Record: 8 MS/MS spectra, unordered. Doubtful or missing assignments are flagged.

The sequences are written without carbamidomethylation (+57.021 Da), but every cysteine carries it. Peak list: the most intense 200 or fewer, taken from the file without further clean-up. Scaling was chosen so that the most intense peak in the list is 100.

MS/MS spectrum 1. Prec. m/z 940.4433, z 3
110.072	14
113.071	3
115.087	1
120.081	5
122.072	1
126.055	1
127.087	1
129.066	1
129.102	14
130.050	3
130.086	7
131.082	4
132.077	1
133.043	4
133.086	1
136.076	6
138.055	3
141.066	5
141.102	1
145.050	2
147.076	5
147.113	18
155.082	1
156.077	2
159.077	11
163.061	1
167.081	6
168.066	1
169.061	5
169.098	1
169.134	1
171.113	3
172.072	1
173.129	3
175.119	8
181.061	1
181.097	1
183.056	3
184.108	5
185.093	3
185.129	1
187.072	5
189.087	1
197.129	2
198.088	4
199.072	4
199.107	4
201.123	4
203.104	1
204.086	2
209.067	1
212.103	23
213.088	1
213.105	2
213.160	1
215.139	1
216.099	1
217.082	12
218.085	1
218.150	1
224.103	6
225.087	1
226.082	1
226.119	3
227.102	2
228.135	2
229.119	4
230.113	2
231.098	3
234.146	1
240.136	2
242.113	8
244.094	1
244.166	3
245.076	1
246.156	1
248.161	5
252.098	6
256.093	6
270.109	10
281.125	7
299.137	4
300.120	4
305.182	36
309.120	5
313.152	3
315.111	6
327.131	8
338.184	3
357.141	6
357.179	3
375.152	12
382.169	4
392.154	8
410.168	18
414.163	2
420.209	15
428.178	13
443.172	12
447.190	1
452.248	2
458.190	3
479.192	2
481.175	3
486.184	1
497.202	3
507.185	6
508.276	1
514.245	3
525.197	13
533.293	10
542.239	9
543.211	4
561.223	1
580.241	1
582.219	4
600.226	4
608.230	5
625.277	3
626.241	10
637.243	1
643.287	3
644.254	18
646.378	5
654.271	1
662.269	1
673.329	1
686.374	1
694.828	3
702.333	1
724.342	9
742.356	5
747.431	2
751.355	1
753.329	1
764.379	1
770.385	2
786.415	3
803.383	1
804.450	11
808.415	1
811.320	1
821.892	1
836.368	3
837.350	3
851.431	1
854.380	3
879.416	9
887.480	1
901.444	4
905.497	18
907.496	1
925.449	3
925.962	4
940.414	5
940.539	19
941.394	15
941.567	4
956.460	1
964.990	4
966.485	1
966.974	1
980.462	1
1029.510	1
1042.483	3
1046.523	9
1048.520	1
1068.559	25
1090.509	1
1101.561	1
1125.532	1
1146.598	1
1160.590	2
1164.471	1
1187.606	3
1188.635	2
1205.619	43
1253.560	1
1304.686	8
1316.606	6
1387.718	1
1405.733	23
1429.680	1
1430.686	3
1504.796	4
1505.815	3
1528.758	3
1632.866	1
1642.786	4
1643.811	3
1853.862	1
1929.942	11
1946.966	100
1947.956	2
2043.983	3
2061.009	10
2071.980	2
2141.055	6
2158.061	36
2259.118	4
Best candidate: EGTGTDTPNPGCQVTVHYTGTLLDGTK
Est. probability: 99%
Formula: C118H187N33O45S
Protein's organism: Spodoptera frugiperda
Precursor neutral mass: 2818.308 Da
Order not shown by the fragments: E1-G2, T3-D6, P10-C12
Fragment assignments: 147.113: y1, 248.161: y2, 305.182: y3, 420.209: y4, 533.293: y5, 646.378: y6, 747.431: y7, 804.450: y8, 905.497: y9, 1068.559: y10, 1205.619: y11, 1304.686: y12, 1405.733: y13, 1504.796: y14, 1632.866: y15, 1946.966: y18, 2061.009: y19, 2158.061: y20, 2259.118: y21, 187.072: b2, 662.269: b7, 129.102: y1-H2O, 130.086: y1-NH3, 887.480: y9-H2O, 1187.606: y11-H2O, 1387.718: y13-H2O, 808.415: y15-NH3 2+, 1929.942: y18-NH3, 964.990: y18-H2O 2+, 2043.983: y19-NH3, 169.061: b2-H2O, 270.109: b3-H2O, 327.131: b4-H2O, 428.178: b5-H2O, 644.254: b7-H2O, 159.077: a2, 127.087: internal PG-CO, 155.082: internal PG, 171.113: internal TP-CO, 173.129: internal VT-CO, 181.097: internal TP-H2O, 184.108: internal PN-CO, 189.087: internal TD-CO, 197.129: internal TL-H2O, 198.088: internal GTG-H2O, 199.072: internal TD-H2O, 199.107: internal TP, 201.123: internal VT, 212.103: internal PN, 215.139: internal TL, 216.099: internal GTG, 217.082: internal TD, 228.135: internal QV, 229.119: internal LD, 313.152: internal TPN, 315.111: internal PGC, 338.184: internal TVH, 375.152: internal TGTD, 443.172: internal PGCQ, 542.239: internal PGCQV, 643.287: internal PGCQVT, 654.271: internal PNPGCQ, 110.072: imm. H, 133.043: imm. C(cam), 136.076: imm. Y, 213.105: internal PN 13C, 218.085: internal TD 13C, 1947.956: y18 13C

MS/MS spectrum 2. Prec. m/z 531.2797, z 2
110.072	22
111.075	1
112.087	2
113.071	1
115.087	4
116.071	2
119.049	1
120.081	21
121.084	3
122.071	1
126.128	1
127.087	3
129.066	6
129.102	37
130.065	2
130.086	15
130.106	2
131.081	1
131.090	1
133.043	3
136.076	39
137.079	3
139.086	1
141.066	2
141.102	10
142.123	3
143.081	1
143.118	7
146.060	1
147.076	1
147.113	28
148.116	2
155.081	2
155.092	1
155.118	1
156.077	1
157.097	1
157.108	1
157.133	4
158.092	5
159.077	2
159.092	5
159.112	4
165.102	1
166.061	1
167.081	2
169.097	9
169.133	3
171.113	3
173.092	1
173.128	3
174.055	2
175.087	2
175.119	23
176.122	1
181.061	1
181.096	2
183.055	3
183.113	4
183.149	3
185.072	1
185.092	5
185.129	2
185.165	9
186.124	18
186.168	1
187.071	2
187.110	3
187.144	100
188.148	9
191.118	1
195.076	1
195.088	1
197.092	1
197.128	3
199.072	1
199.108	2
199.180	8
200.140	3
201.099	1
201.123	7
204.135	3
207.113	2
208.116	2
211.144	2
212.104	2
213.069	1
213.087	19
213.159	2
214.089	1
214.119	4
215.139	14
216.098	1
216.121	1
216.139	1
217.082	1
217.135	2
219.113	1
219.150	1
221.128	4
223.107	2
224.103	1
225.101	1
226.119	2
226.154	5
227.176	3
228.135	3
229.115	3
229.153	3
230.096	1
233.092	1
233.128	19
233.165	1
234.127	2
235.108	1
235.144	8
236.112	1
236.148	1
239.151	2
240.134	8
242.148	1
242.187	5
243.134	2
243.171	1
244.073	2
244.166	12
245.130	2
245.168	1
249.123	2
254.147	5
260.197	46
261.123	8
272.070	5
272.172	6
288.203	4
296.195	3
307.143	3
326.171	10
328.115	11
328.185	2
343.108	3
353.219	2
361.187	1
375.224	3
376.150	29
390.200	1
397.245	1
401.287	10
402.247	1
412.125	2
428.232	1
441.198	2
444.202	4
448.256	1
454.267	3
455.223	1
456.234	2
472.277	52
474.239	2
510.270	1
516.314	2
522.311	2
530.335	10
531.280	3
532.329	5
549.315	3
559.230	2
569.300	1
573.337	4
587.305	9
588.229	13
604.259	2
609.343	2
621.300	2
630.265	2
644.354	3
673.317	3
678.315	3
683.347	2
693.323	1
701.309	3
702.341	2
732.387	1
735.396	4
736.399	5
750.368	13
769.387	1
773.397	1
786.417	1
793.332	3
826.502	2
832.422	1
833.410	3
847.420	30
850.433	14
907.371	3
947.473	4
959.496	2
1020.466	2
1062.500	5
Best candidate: TLPYDPDLK
Est. probability: 99%
Formula: C49H76N10O16
Precursor neutral mass: 1060.545 Da
Order not shown by the fragments: T1-L2
Fragment assignments: 147.113: y1, 260.197: y2, 375.224: y3, 472.277: y4, 587.305: y5, 750.368: y6, 847.420: y7, 215.139: b2, 129.102: y1-H2O, 130.086: y1-NH3, 242.187: y2-H2O, 243.171: y2-NH3, 454.267: y4-H2O, 197.128: b2-H2O, 187.144: a2, 531.280: p 2+, 326.171: internal PDL, 328.115: internal DPD, 376.150: internal PYD, 441.198: internal DPDL, 588.229: internal PYDPD, 701.309: internal PYDPDL, 136.076: imm. Y, 130.106: y1-H2O 13C, 131.090: y1-NH3 13C, 137.079: imm. Y 13C, 148.116: y1 13C, 188.148: a2 13C

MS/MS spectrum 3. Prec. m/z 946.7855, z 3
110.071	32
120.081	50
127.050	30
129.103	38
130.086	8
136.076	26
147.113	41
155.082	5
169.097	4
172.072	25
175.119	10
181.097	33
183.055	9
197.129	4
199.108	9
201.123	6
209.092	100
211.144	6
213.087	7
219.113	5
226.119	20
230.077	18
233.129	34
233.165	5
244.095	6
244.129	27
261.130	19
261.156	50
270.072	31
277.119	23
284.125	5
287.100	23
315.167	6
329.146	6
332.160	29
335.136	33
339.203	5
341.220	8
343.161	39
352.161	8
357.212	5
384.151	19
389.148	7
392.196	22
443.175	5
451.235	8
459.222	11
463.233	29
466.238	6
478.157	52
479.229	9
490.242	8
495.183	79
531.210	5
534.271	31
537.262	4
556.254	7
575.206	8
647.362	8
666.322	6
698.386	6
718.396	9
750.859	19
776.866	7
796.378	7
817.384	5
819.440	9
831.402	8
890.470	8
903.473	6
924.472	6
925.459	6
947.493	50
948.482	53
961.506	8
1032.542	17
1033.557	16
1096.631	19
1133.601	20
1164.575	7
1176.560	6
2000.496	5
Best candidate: EPGNDPYAFLEFTSHTAAATALAAMNK
Est. probability: 99%
Formula: C126H188N32O41S
Precursor neutral mass: 2837.335 Da
Order not shown by the fragments: E1-G3, N4-F9, L10-H15
Fragment assignments: 147.113: y1, 261.156: y2, 392.196: y3, 463.233: y4, 534.271: y5, 647.362: y6, 718.396: y7, 819.440: y8, 890.470: y9, 961.506: y10, 1032.542: y11, 1133.601: y12, 924.472: y18 2+, 284.125: b3, 129.103: y1-H2O, 130.086: y1-NH3, 244.129: y2-NH3, 209.092: b2-H2O, 495.183: b5-H2O, 199.108: a2, 155.082: internal PG, 172.072: internal GN, 213.087: internal DP, 219.113: internal AF, 230.077: internal ND, 277.119: internal EF, 287.100: internal GND, 315.167: internal TAAA, 332.160: internal PYA, 357.212: internal ATAL, 384.151: internal PGND, 479.229: internal PYAF, 110.071: imm. H, 120.081: imm. F, 136.076: imm. Y

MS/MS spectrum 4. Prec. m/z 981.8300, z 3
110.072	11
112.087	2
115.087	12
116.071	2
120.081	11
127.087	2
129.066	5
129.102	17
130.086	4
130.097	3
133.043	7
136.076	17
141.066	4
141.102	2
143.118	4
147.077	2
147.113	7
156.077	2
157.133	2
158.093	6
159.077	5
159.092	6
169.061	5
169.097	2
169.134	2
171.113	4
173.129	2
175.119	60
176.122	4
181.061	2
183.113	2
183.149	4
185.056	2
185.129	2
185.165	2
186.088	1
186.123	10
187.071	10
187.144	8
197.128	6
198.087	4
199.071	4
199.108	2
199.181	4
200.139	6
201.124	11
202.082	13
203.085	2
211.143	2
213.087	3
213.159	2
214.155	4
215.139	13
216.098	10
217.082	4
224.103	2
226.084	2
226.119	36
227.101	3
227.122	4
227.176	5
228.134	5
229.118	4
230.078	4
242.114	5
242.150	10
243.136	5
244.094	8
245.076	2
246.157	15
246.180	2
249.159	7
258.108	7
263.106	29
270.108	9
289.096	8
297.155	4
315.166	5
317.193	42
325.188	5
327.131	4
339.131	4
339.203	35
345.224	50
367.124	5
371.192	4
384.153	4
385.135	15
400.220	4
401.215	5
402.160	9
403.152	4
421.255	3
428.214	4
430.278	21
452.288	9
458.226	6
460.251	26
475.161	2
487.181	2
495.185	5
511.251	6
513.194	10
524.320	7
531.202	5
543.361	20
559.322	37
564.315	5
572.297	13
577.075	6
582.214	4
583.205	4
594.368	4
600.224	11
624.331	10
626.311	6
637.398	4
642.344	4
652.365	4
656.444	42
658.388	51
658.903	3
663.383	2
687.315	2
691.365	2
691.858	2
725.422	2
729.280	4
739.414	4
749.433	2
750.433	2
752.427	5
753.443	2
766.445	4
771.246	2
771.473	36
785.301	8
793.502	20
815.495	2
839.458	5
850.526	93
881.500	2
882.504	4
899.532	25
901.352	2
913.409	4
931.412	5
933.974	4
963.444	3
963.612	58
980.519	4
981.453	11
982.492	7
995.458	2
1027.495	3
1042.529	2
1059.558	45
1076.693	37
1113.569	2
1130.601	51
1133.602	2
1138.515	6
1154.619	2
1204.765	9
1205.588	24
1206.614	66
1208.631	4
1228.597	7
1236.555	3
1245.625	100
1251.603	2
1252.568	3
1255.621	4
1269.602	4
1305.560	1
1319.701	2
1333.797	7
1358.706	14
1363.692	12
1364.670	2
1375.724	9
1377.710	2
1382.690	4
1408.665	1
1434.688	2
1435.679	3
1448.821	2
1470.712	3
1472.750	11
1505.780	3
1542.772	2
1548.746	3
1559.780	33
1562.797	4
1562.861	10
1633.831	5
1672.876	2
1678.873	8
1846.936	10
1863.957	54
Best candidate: unidentified
Precursor neutral mass: 2942.468 Da

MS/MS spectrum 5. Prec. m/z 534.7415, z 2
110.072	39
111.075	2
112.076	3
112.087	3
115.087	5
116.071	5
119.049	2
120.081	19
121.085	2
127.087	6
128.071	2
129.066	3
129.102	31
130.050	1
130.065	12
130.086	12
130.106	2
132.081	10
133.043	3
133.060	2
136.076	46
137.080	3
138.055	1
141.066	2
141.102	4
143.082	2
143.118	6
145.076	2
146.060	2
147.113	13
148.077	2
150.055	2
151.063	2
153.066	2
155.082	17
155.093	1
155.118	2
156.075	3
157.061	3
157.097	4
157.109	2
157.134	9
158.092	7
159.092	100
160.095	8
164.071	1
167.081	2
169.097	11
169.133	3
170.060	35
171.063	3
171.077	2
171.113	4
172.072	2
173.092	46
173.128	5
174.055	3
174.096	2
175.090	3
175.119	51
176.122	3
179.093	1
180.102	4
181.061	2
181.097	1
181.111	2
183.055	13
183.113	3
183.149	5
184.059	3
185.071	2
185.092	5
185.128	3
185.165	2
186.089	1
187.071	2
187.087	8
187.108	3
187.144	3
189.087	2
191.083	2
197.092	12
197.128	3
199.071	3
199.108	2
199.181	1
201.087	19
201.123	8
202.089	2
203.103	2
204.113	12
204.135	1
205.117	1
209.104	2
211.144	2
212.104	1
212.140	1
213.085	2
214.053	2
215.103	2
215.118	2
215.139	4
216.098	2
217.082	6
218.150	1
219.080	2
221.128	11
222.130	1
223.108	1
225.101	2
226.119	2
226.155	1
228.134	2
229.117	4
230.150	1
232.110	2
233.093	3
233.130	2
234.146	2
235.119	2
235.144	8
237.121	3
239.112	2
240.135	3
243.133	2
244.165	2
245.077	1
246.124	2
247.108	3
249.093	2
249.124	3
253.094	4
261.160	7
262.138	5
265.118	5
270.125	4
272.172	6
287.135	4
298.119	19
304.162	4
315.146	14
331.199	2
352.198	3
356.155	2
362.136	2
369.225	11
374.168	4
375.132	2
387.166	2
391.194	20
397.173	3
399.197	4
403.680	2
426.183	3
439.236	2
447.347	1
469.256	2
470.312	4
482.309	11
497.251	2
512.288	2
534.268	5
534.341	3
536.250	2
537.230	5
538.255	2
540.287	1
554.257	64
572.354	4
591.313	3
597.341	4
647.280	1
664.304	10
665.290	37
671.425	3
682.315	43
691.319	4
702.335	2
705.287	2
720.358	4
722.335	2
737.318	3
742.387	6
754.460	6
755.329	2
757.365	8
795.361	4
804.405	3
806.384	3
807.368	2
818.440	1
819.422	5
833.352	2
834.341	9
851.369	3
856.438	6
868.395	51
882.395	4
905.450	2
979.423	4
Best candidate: AEWQYSER
Est. probability: 98%
Formula: C47H65N13O16
Precursor neutral mass: 1067.468 Da
Order not shown by the fragments: A1-E2
Fragment assignments: 175.119: y1, 304.162: y2, 391.194: y3, 554.257: y4, 682.315: y5, 868.395: y6, 201.087: b2, 387.166: b3, 157.109: y1-H2O, 158.092: y1-NH3, 287.135: y2-NH3, 374.168: y3-NH3, 536.250: y4-H2O, 537.230: y4-NH3, 664.304: y5-H2O, 665.290: y5-NH3, 851.369: y6-NH3, 426.183: y6-NH3 2+, 979.423: y7-H2O, 173.092: a2, 189.087: internal SE-CO, 199.071: internal SE-H2O, 217.082: internal SE, 315.146: internal WQ, 112.087: imm. R-NH3, 136.076: imm. Y, 159.092: imm. W, 137.080: imm. Y 13C, 160.095: imm. W 13C, 174.096: a2 13C, 176.122: y1 13C, 202.089: b2 13C

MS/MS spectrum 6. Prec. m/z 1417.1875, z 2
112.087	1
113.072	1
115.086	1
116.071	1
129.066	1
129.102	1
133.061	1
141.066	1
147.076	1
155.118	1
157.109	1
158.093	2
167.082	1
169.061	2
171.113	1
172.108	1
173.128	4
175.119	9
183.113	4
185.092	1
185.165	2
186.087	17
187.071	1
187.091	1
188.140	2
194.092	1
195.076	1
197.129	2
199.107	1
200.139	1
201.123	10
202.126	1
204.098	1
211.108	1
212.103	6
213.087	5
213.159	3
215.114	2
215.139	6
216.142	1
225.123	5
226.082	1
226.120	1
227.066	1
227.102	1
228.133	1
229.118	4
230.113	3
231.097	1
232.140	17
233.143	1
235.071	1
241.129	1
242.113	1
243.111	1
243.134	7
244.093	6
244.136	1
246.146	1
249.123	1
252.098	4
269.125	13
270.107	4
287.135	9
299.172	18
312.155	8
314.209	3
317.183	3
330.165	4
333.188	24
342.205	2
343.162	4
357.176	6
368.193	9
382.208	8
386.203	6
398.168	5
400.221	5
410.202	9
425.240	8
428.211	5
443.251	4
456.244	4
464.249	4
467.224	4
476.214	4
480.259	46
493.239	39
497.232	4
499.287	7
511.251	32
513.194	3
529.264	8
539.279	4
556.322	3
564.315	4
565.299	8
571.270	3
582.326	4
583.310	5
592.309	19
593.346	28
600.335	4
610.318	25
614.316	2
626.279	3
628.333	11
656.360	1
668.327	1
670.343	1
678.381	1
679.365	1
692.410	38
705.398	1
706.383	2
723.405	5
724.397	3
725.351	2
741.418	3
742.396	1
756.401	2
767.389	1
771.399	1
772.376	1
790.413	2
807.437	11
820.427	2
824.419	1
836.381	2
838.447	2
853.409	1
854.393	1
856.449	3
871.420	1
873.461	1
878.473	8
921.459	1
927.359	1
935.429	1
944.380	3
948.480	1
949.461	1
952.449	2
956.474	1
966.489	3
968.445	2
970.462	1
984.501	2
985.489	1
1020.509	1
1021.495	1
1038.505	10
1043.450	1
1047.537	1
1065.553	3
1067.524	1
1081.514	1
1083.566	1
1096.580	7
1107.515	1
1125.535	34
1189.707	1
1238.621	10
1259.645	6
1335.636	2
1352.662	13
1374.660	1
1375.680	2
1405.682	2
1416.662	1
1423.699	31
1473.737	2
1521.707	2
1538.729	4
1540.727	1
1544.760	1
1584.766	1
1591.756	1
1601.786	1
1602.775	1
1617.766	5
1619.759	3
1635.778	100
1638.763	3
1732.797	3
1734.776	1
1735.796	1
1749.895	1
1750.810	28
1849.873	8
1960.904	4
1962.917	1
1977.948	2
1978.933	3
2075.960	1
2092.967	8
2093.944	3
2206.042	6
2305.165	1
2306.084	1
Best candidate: ELGQTVIDQVDPDANISCADVLFTGR
Est. probability: 99%
Formula: C120H193N33O44S
Protein's organism: Spodoptera frugiperda
Precursor neutral mass: 2832.360 Da
Order not shown by the fragments: E1-L2, G3-Q4
Fragment assignments: 175.119: y1, 232.140: y2, 333.188: y3, 480.259: y4, 593.346: y5, 692.410: y6, 807.437: y7, 878.473: y8, 1038.505: y9, 1125.535: y10, 1238.621: y11, 1352.662: y12, 1423.699: y13, 1538.729: y14, 1635.778: y15, 1750.810: y16, 1849.873: y17, 1977.948: y18, 2092.967: y19, 2206.042: y20, 243.134: b2, 428.211: b4, 529.264: b5, 628.333: b6, 741.418: b7, 856.449: b8, 984.501: b9, 1083.566: b10, 157.109: y1-H2O, 158.093: y1-NH3, 215.114: y2-NH3, 790.413: y7-NH3, 1107.515: y10-H2O, 1335.636: y12-NH3, 1405.682: y13-H2O, 1521.707: y14-NH3, 1617.766: y15-H2O, 1732.797: y16-H2O, 1960.904: y18-NH3, 225.123: b2-H2O, 410.202: b4-H2O, 511.251: b5-H2O, 610.318: b6-H2O, 723.405: b7-H2O, 966.489: b9-H2O, 1065.553: b10-H2O, 215.139: a2, 400.221: a4, 600.335: a6, 171.113: internal LG, 173.128: internal TV-CO, 183.113: internal TV-H2O, 185.092: internal DP-CO, 185.165: internal VI-CO, 186.087: internal GQ, 187.071: internal DA, 200.139: internal QV-CO, 201.123: internal TV, 212.103: internal QT-H2O, 213.087: internal DP, 213.159: internal VI, 228.133: internal QV, 229.118: internal ID, 230.113: internal QT, 244.093: internal DQ, 249.123: internal FT, 269.125: internal GQT-H2O, 287.135: internal GQT, 299.172: internal LGQ, 312.155: internal VDP, 314.209: internal TVI, 343.162: internal DQV, 357.176: internal IDQ, 386.203: internal GQTV, 398.168: internal PDAN, 456.244: internal VIDQ, 112.087: imm. R-NH3, 187.091: internal GQ 13C, 202.126: internal TV 13C, 216.142: a2 13C, 233.143: y2 13C, 244.136: b2 13C

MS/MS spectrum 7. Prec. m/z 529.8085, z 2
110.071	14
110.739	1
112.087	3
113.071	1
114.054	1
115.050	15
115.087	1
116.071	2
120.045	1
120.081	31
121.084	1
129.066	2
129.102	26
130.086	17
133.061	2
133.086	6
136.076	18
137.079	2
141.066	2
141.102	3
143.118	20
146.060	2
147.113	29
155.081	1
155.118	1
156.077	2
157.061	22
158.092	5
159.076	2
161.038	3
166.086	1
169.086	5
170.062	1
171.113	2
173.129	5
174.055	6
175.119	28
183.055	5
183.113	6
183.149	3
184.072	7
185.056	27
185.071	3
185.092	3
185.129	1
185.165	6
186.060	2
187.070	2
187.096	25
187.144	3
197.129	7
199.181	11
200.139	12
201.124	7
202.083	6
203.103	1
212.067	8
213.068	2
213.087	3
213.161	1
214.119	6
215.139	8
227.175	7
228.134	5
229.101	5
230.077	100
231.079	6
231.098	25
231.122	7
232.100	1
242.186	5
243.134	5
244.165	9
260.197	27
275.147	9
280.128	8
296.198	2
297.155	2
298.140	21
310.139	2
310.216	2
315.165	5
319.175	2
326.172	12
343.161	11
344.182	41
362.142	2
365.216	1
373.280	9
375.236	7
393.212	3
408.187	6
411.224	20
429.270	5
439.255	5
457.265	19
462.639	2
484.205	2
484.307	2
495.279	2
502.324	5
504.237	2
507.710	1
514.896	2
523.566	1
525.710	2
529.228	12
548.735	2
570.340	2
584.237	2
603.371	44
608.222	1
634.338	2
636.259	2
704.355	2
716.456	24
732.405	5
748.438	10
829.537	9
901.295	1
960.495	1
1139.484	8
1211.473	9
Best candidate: DNLITEILK
Est. probability: 99%
Formula: C47H83N11O16
Protein's organism: Spodoptera frugiperda
Precursor neutral mass: 1057.602 Da
Order not shown by the fragments: D1-N2
Fragment assignments: 147.113: y1, 260.197: y2, 373.280: y3, 502.324: y4, 603.371: y5, 716.456: y6, 829.537: y7, 230.077: b2, 343.161: b3, 129.102: y1-H2O, 130.086: y1-NH3, 242.186: y2-H2O, 212.067: b2-H2O, 202.083: a2, 315.165: a3, 326.172: internal ITE-H2O, 344.182: internal ITE, 457.265: internal LITE, 213.068: b2-H2O 13C, 231.079: b2 13C

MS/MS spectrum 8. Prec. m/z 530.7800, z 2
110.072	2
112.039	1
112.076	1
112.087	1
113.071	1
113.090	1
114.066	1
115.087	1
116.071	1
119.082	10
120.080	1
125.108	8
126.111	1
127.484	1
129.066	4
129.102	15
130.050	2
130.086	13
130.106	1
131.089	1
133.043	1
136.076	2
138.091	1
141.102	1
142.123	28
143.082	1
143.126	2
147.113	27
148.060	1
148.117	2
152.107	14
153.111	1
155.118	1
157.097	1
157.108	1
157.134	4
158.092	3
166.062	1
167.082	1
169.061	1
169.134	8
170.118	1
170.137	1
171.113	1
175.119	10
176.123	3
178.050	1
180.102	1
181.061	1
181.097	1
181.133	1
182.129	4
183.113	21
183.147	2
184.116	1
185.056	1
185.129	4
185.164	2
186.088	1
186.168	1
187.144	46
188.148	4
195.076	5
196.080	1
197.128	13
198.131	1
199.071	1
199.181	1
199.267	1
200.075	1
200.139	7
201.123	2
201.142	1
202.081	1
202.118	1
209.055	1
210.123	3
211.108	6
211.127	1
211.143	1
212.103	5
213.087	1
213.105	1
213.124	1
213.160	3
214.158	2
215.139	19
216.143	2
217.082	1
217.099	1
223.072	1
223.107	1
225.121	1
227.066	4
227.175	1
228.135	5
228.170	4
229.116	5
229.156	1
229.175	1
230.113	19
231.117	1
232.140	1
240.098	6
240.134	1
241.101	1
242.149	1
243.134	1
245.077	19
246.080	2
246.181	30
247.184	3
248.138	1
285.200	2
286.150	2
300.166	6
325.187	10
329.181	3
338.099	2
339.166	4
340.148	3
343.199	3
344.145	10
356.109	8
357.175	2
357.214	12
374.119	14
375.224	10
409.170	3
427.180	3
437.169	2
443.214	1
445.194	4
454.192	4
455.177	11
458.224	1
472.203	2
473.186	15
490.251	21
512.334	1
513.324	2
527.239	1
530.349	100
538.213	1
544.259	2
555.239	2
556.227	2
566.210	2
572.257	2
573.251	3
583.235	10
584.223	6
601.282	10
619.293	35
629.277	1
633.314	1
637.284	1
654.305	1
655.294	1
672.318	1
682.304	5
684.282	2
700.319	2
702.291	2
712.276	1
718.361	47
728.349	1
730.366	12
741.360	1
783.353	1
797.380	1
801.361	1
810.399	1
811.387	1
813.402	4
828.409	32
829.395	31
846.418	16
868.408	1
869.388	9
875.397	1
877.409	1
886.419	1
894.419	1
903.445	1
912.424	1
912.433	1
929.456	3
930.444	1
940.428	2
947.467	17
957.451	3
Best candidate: LTQVEDEVK
Est. probability: 99%
Formula: C45H77N11O18
Protein's organism: Spodoptera frugiperda
Precursor neutral mass: 1059.545 Da
Order not shown by the fragments: none
Fragment assignments: 147.113: y1, 246.181: y2, 375.224: y3, 490.251: y4, 619.293: y5, 718.361: y6, 846.418: y7, 947.467: y8, 215.139: b2, 343.199: b3, 129.102: y1-H2O, 130.086: y1-NH3, 228.170: y2-H2O, 229.156: y2-NH3, 357.214: y3-H2O, 601.282: y5-H2O, 828.409: y7-H2O, 829.395: y7-NH3, 929.456: y8-H2O, 930.444: y8-NH3, 197.128: b2-H2O, 325.187: b3-H2O, 187.144: a2, 200.139: internal QV-CO, 202.118: internal TQ-CO, 212.103: internal TQ-H2O, 217.082: internal ED-CO, 227.066: internal ED-H2O, 228.135: internal QV, 230.113: internal TQ, 245.077: internal ED, 329.181: internal TQV, 339.166: internal QVE-H2O, 344.145: internal VED, 356.109: internal EDE-H2O, 357.175: internal QVE, 374.119: internal EDE, 458.224: internal TQVE, 472.203: internal QVED, 473.186: internal VEDE, 130.106: y1-H2O 13C, 131.089: y1-NH3 13C, 148.117: y1 13C, 188.148: a2 13C, 198.131: b2-H2O 13C, 201.142: internal QV-CO 13C, 213.105: internal TQ-H2O 13C, 216.143: b2 13C, 229.175: y2-H2O 13C, 231.117: internal TQ 13C, 246.080: internal ED 13C, 247.184: y2 13C

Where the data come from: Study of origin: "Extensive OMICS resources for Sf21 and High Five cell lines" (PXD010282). Species in the dataset: Spodoptera frugiperda and Trichoplusia ni. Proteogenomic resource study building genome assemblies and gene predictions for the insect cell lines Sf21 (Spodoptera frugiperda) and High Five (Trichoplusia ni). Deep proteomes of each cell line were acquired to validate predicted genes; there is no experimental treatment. The proteins underwent trypsin digestion. These are deconvoluted peaks, so an ion of higher charge, the precursor included, can appear at its 1+ m/z.